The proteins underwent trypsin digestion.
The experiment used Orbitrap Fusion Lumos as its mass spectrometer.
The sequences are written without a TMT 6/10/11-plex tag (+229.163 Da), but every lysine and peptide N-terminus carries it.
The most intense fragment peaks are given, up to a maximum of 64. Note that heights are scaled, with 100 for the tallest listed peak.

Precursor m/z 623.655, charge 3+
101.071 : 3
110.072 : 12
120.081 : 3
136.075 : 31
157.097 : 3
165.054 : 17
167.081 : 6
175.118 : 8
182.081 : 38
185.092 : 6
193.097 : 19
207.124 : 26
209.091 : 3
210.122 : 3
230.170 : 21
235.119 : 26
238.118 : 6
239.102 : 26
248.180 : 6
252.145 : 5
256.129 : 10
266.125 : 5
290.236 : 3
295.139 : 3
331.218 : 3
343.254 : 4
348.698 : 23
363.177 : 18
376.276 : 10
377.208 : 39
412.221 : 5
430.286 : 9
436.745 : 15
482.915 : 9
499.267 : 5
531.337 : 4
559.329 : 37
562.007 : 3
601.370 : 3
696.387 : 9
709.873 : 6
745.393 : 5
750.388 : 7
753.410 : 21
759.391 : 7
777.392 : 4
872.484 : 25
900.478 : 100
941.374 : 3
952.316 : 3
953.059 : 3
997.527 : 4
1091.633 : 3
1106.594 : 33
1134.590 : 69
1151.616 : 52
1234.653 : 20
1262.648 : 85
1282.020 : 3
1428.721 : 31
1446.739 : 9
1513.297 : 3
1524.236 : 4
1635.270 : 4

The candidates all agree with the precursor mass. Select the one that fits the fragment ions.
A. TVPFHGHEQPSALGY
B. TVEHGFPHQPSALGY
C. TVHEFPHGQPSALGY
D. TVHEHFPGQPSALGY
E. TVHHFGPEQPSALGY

TVEHGFPHQPSALGY, candidate B.

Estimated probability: 0.99
Fragment annotation:
182.081 → y1
239.102 → y2
331.218 → b1
430.286 → b2
559.329 → b3
696.387 → b4
348.698 → b4 2+
753.410 → b5
377.208 → b5 2+
900.478 → b6
997.527 → b7
499.267 → b7 2+
1134.590 → b8
1262.648 → b9
1446.739 → b11
759.391 → b12 2+
1428.721 → b11-H2O
750.388 → b12-H2O 2+
531.337 → a3
872.484 → a6
1106.594 → a8
1234.653 → a9
157.097 → int PS-CO
167.081 → int PS-H2O
185.092 → int PS
207.124 → int PH-CO
235.119 → int PH
238.118 → int PSA-H2O
256.129 → int PSA
266.125 → int HQ
363.177 → int PHQ
101.071 → immonium Q
110.072 → immonium H
120.081 → immonium F
136.075 → immonium Y
230.170 → cleaved tag